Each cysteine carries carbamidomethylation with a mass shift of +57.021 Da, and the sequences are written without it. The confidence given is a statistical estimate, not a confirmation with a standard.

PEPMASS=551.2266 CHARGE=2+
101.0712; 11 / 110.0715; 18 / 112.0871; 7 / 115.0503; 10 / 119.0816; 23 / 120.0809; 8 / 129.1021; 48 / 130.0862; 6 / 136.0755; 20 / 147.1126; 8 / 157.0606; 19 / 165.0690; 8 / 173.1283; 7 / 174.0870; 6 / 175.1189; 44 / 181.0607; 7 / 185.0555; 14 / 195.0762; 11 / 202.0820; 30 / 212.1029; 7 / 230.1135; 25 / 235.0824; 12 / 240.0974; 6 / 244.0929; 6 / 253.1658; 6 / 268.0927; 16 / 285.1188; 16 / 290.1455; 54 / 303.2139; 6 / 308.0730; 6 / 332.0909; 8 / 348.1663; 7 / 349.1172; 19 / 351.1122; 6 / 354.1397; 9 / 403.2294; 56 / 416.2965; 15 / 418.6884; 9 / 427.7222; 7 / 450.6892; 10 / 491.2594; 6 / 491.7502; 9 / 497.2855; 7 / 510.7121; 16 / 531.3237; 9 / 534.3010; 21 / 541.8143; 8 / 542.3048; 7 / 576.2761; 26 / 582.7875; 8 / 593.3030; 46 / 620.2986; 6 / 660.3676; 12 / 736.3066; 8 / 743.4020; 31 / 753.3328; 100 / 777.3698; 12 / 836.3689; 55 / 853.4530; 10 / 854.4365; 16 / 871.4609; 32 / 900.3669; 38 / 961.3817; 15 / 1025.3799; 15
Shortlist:
#1 SNM[+15.9949]CW[+3.9949]LRD (0.90)
Elemental formula: C43H68N14O16S2
Monoisotopic mass: 1100.4379 Da
Error: +0.7 ppm
Share of listed intensity explained: 45%
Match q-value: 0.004
Species: Homo sapiens
Observed mass: 1100.439 Da
Peaks accounted for:
753.3328: y5
403.2294: y3
836.3689: y6-CH4SO
290.1455: y2
593.3030: y4
900.3669: y6
202.0820: b2
576.2761: y4-NH3
349.1172: b3
285.1188: b3-CH4SO
185.0555: b2-NH3
450.6892: y6++
418.6884: y6-CH4SO++
736.3066: y5-NH3
332.0909: b3-NH3
112.0871: Imm-R-NH3
620.2986: internal-CW[+3.9949]LR
174.0870: a2

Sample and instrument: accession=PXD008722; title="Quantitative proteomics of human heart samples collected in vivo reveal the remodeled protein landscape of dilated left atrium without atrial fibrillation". The origin of the sample is Homo sapiens. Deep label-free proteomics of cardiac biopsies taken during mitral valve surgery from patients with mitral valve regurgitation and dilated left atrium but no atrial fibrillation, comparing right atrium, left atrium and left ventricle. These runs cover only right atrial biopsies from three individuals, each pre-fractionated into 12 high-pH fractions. Experimental condition: material: right atrium biopsy; clinical group: mitral valve regurgitation; fraction: 10. Enzymatic digestion was performed using trypsin. Spectra were acquired by HCD fragmentation; the instrument was Q Exactive.